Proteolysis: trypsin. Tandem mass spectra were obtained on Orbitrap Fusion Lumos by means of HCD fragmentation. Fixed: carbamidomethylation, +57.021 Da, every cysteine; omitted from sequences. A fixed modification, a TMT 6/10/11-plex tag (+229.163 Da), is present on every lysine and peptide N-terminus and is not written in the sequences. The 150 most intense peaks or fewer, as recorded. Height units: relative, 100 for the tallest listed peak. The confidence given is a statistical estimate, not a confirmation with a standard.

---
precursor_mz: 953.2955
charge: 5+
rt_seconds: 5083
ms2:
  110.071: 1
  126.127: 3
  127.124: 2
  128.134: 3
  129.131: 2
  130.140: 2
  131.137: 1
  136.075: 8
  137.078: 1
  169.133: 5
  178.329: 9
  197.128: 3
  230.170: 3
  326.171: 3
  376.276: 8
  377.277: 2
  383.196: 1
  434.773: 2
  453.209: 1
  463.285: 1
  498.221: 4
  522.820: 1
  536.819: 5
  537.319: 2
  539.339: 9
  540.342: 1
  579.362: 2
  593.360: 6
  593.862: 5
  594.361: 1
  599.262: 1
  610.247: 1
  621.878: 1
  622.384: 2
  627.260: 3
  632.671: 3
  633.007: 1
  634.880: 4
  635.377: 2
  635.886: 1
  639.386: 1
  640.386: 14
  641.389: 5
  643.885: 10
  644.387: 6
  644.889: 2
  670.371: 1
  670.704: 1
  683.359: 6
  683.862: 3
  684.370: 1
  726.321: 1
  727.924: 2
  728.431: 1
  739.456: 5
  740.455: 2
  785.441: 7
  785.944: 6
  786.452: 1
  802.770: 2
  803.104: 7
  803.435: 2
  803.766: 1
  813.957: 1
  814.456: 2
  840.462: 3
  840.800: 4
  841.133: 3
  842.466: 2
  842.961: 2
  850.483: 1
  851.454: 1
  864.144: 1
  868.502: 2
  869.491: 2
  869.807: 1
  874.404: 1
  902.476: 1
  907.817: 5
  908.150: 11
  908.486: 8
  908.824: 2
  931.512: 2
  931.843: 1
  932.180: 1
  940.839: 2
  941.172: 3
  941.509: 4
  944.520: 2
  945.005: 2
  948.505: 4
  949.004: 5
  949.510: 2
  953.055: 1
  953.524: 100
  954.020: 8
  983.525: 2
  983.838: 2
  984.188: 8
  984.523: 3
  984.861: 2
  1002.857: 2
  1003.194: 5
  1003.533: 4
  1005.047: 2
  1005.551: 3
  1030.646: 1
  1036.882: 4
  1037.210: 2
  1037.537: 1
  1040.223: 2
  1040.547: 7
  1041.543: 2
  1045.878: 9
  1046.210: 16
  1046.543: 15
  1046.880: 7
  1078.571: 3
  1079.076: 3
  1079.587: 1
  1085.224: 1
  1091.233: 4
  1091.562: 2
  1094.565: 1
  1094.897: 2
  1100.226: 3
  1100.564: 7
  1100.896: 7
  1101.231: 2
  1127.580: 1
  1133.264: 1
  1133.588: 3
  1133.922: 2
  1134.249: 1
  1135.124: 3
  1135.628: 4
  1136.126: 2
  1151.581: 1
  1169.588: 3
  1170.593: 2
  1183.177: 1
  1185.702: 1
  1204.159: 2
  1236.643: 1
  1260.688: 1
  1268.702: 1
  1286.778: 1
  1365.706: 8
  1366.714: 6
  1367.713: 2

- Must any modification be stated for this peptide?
  Nope.

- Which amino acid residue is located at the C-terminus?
  That is lysine (K).

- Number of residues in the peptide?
  The peptide has 38 residues.

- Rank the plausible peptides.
  SKGHGFITPADGGPDIFLHISDVEGEYVPVEGDEVTYK - almost certain

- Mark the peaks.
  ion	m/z
immonium H	110.071
tag reporter	126.127
tag reporter	127.124
tag reporter	128.134
tag reporter	129.131
tag reporter	130.140
tag reporter	131.137
immonium Y	136.075
immonium Y isotope	137.078
int. VP-28	169.133
int. VP	197.128
whole tag	230.170
int. PDI	326.171
y1	376.276
y1 isotope	377.277
b4^2+	434.773
int. HISD	453.209
b5^2+	463.285
int. PVEGD	498.221
b6^2+	536.819
b6^2+ isotope	537.319
y2	539.339
y2 isotope	540.342
b7^2+	593.360
b7^2+ isotope	593.862
b7^2+ 2nd isotope	594.361
y3-18	622.384
int. PVEGDE	627.260
b15^3+	632.671
b15^3+ isotope	633.007
b8-18^2+	634.880
b8-18^2+ isotope	635.377
y3	640.386
y3 isotope	641.389
b8^2+	643.885
b8^2+ isotope	644.387
b8^2+ 2nd isotope	644.889
b16^3+	670.371
b16^3+ isotope	670.704
y10^2+	683.359
y10^2+ isotope	683.862
y10^2+ 2nd isotope	684.370
b10^2+	727.924
b10^2+ isotope	728.431
y4	739.456
y4 isotope	740.455
b11^2+	785.441
b11^2+ isotope	785.944
b11^2+ 2nd isotope	786.452
b19^3+	802.770
b12^2+	813.957
b12^2+ isotope	814.456
b20^3+	840.462
b20^3+ isotope	840.800
b20^3+ 2nd isotope	841.133
b13^2+	842.466
b13^2+ isotope	842.961
y5-18	850.483
y5	868.502
b22^3+	907.817
b22^3+ isotope	908.150
b22^3+ 2nd isotope	908.486
b22^3+ 3rd isotope	908.824
b23^3+	940.839
b23^3+ isotope	941.172
b23^3+ 2nd isotope	941.509
b15^2+	948.505
b15^2+ isotope	949.004
b15^2+ 2nd isotope	949.510
y6	983.525
b25^3+	1002.857
b25^3+ isotope	1003.194
b25^3+ 2nd isotope	1003.533
b16^2+	1005.047
b16^2+ isotope	1005.551
y7	1040.547
y7 isotope	1041.543
b26^3+	1045.878
b26^3+ isotope	1046.210
b26^3+ 2nd isotope	1046.543
b26^3+ 3rd isotope	1046.880
b17^2+	1078.571
b17^2+ isotope	1079.076
b17^2+ 2nd isotope	1079.587
b27^3+	1100.226
b27^3+ isotope	1100.564
b27^3+ 2nd isotope	1100.896
b27^3+ 3rd isotope	1101.231
b28^3+	1133.264
b28^3+ isotope	1133.588
b28^3+ 2nd isotope	1133.922
b28^3+ 3rd isotope	1134.249
b18^2+	1135.124
b18^2+ isotope	1135.628
b18^2+ 2nd isotope	1136.126
y8-18	1151.581
y8	1169.588
y8 isotope	1170.593
b7	1185.702
y10	1365.706
y10 isotope	1366.714
y10 2nd isotope	1367.713